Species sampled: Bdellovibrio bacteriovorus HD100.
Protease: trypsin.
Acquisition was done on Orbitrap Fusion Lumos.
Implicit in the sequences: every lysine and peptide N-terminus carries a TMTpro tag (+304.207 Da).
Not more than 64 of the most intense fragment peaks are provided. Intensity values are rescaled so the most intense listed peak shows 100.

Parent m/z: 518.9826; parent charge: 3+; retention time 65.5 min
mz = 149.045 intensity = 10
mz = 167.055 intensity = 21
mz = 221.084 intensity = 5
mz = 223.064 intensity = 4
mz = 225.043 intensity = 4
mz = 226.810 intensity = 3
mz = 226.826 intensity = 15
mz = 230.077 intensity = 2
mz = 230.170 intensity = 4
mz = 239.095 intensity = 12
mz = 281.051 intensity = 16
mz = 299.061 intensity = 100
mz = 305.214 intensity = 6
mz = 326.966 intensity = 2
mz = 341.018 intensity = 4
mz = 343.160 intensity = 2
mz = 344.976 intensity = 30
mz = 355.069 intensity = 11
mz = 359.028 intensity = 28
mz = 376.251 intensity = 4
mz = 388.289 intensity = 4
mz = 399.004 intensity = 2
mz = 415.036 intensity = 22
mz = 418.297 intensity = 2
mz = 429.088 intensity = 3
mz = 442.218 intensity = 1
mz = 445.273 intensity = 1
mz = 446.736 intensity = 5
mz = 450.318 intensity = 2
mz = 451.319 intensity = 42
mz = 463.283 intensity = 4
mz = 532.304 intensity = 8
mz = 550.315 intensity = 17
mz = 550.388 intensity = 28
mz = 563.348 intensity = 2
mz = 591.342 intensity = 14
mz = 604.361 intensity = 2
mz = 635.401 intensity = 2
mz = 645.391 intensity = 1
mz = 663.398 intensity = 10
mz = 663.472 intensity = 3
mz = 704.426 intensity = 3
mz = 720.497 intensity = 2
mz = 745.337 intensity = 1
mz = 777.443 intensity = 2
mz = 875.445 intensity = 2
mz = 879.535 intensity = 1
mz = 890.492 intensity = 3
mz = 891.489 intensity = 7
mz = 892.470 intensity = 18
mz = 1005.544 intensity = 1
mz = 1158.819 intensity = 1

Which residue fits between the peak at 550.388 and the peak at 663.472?
That is a gap of 113.084, so it matches leucine or isoleucine (L/I) (residue mass 113.084).

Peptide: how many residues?
9 residues long.

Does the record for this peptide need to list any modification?
No, nothing to report.

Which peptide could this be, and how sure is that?
ASSLNDLVK - near certain

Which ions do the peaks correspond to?
mz,ion
451.32,y1
550.39,y2
892.47,b6
550.32,b3
663.40,b4
532.30,b3-H2O
305.21,tag ion
463.28,b2
376.25,b1
663.47,y3
777.44,b5
635.40,a4
343.16,int(LND)
875.45,b6-NH3
445.27,b2-H2O
645.39,b4-H2O
1005.54,b7
Likely interfering peptide: SQAIEGLVK, 3+, precursor 518.32. Ions: b3 591.34, b4 704.43, y4 720.50, b6 890.49